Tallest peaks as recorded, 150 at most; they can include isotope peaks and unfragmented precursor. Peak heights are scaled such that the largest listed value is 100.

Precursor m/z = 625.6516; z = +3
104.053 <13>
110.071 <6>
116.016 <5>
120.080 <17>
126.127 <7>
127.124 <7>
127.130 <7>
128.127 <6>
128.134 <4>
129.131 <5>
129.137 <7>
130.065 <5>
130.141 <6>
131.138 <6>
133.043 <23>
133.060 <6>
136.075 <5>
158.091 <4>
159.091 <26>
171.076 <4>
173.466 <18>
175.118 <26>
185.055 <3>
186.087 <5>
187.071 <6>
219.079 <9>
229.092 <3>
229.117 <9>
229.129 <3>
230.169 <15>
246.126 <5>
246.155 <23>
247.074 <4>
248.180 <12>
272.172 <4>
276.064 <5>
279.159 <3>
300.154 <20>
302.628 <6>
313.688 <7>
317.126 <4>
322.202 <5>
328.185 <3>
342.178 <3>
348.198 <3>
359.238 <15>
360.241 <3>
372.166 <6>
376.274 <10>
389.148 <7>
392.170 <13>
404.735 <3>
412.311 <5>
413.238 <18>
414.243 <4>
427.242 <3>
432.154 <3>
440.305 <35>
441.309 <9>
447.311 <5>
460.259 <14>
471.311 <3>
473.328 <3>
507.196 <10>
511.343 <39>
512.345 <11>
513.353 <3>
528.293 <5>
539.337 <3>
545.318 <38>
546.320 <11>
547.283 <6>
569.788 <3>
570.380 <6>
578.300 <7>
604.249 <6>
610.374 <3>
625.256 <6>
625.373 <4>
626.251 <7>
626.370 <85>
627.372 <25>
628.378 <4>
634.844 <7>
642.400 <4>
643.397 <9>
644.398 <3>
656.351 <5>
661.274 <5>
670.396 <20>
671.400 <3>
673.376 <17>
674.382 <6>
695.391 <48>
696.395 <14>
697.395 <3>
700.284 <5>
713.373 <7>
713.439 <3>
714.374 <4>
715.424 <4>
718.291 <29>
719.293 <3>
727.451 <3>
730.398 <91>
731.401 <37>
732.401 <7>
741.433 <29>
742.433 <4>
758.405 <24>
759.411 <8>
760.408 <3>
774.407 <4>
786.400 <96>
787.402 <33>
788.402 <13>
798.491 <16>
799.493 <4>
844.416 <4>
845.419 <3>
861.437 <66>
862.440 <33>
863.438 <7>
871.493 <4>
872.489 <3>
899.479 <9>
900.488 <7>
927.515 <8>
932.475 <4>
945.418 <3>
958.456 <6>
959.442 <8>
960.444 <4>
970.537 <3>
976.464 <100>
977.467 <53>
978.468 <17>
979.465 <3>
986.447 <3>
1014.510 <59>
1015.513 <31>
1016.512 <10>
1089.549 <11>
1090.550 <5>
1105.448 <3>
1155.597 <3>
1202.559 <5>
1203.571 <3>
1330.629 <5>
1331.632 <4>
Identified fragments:
104.05  Imm-M
126.13  tag reporter
127.12  tag reporter
127.13  tag reporter
128.13  tag reporter
128.13  tag reporter
129.13  tag reporter
129.14  tag reporter
130.14  tag reporter
131.14  tag reporter
133.04  Imm-C(cam)
158.09  y1-NH3
159.09  Imm-W
175.12  y1
186.09  GQ internal
187.07  AD internal
219.08  DM-CO internal
229.12  ID internal
229.13  y2-NH3
230.17  whole tag
246.16  y2
247.07  DM internal
276.06  DC[Carbamidomethyl] internal
300.15  LAD internal
317.13  MGQ internal
359.24  y3
360.24  y3 iso1
372.17  GQW internal
389.15  DC[Carbamidomethyl]I internal
412.31  a2
432.15  DMGQ internal
440.31  b2
441.31  b2 iso1
511.34  b3
512.35  b3 iso1
513.35  b3 iso2
528.29  y4-NH3
545.32  y4
546.32  y4 iso1
656.35  y5-NH3
673.38  y5
674.38  y5 iso1
713.37  y6-NH3
714.37  y6-NH3 iso1
730.40  y6
731.40  y6 iso1
732.40  y6 iso2
758.41  a5
759.41  a5 iso1
760.41  a5 iso2
786.40  b5
787.40  b5 iso1
788.40  b5 iso2
844.42  y7-NH3
845.42  y7-NH3 iso1
861.44  y7
862.44  y7 iso1
863.44  y7 iso2
871.49  a6
872.49  a6 iso1
899.48  b6
900.49  b6 iso1
958.46  y8-H2O
959.44  y8-NH3
960.44  y8-NH3 iso1
976.46  y8
977.47  y8 iso1
978.47  y8 iso2
979.47  y8 iso3
1014.51  b7
1015.51  b7 iso1
1016.51  b7 iso2
1089.55  y9
1090.55  y9 iso1
1330.63  b10
1331.63  b10 iso1
Proposed peptide: [TMT6plex]-PLADC[Carbamidomethyl]IDMGQWLAR 99%
Mods: a TMT 6/10/11-plex tag on the N-terminus and carbamidomethylation on C5
Mass error: -2.8 ppm
Share of listed intensity explained: 66%
Cleavages seen: 11 of 13
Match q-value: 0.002
Protein: Adenosine kinase (CTHT_0023100, G0S4P9)
Location: 314-327
Precursor neutral mass: 1873.933 Da
Order not shown by the fragments: P1-L2, D4-C5

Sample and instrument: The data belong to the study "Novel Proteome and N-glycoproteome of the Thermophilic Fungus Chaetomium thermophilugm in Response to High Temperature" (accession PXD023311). Material from Thermochaetoides thermophila was analysed. Experimental condition: strain: CGMCC 3.17990; material: mycelium; medium: CCM medium; time: 3 days growth; temperature: 30, 50 and 55 °C mixed in one TMT set; fraction: 12. Proteolysis: trypsin. The mass spectrometer used was Q Exactive Plus, with HCD as the fragmentation method.